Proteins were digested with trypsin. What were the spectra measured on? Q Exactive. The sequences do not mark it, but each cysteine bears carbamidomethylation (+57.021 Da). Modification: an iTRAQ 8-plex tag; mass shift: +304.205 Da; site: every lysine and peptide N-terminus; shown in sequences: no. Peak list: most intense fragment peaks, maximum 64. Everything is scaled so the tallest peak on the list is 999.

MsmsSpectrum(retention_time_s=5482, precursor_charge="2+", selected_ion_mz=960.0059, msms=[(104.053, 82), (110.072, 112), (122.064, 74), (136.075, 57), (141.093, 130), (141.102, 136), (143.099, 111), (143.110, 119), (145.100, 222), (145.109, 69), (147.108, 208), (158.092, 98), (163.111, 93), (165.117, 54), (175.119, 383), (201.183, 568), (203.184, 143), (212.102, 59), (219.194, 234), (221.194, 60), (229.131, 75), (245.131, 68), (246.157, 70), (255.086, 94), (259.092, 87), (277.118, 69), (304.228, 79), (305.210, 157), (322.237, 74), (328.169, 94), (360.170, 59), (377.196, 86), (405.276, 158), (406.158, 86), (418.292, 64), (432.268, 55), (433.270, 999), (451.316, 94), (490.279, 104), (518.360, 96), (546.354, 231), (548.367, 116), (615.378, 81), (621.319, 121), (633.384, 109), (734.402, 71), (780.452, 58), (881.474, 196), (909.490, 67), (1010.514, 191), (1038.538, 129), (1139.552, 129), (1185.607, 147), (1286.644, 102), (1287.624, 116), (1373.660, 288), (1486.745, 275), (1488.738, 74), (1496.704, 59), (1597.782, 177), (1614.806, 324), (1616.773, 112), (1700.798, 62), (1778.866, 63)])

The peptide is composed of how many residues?
It contains 13 residues.

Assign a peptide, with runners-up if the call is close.
#1 QLSFEEFIMLMAR - 99%

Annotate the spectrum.
433.27	b1
175.12	y1
1373.66	y11
1486.75	y12
546.35	b2
881.47	y7
1010.51	y8
405.28	a1
305.21	whole tag
1185.61	b7
1139.55	y9
1038.54	b6
621.32	y5
633.38	b3
490.28	y4
158.09	y1-NH3
518.36	a2
259.09	internal EE
377.20	y3
406.16	internal FEE
104.05	immonium M
615.38	b3-H2O
229.13	y2-NH3
734.40	y6
246.16	y2
277.12	internal FE
245.13	internal IM
909.49	b5
360.17	y3-NH3
780.45	b4

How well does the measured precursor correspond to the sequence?
The expected m/z is 960.0072, making the error -1.4 ppm.

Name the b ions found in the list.
b1, b2, b3, b4, b5, b6 and b7.